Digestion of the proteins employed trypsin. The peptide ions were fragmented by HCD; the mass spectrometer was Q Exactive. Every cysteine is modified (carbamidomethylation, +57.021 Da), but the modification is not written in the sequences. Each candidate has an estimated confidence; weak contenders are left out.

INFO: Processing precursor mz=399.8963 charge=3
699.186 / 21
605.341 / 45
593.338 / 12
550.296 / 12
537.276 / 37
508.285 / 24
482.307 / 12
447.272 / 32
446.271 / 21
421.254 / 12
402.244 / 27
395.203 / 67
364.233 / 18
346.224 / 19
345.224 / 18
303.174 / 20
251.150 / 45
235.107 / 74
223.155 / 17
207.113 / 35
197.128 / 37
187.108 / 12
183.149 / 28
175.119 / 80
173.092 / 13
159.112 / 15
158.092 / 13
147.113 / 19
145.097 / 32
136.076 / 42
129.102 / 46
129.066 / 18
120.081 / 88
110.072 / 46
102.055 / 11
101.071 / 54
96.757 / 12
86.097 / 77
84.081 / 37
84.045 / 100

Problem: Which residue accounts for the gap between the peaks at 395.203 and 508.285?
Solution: Gap of 113.082 observed, consistent with residue mass 113.084 for leucine or isoleucine (L/I).

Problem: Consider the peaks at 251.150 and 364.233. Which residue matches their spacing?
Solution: Peak-to-peak difference 113.083; matches leucine or isoleucine (L/I), residue mass 113.084.

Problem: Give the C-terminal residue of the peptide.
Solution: Arginine [R].

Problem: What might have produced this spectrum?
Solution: HLITQPLGYR [0.99]

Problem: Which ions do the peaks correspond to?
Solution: 175.119 = y1 +R | 395.203 = y3 +GY | 508.285 = y4 +L | 605.341 = y5 +P | 303.174 = y5^2 | 251.150 = b2 +HL | 364.233 = b3 +I | 593.338 = b5 +TQ | 402.244 = b7^2 +PL | 158.092 = y1-NH3 | 346.224 = b3-H2O | 447.272 = b4-H2O | 223.155 = a2 | 84.045 = Q-NH3 immonium | 86.097 = L/I immonium | 101.071 = Q immonium | 110.072 = H immonium | 136.076 = Y immonium